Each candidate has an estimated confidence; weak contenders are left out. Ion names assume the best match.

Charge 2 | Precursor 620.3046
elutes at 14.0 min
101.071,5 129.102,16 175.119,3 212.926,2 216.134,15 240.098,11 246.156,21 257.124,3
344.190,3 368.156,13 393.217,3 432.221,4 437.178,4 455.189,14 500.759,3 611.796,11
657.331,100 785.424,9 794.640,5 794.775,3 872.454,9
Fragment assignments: 175.119 [y1], 246.156 [y2], 432.221 [y4], 657.331 [y6], 785.424 [y7], 393.217 [y7^2], 872.454 [y8], 500.759 [y9^2], 240.098 [b2], 368.156 [b3], 455.189 [b4], 437.178 [b4-H2O], 611.796 [precursor-NH3^2], 216.134 [internal-SK], 257.124 [internal-QQ], 344.190 [internal-QSK], 101.071 [imm. Q]
Suggested sequence: [Gln->pyro-Glu]-QQQSKPQGEAR
P(correct): 0.99
Other candidates: none
Elemental formula: C50H82N18O19
Calculated monoisotopic mass: 1238.6004 Da
Explained intensity: 90%
Bonds covered: 7 of 10
Protein match: Lysyl oxidase homolog 3 (LOXL3, P58215)
Taxon: Homo sapiens
Residues whose order the peaks leave open: Q1-Q2, P6-Q7, G8-E9

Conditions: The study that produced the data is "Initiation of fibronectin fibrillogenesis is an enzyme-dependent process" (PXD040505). Origin (species): Homo sapiens. Protease for the digest: trypsin. Fragmented using HCD.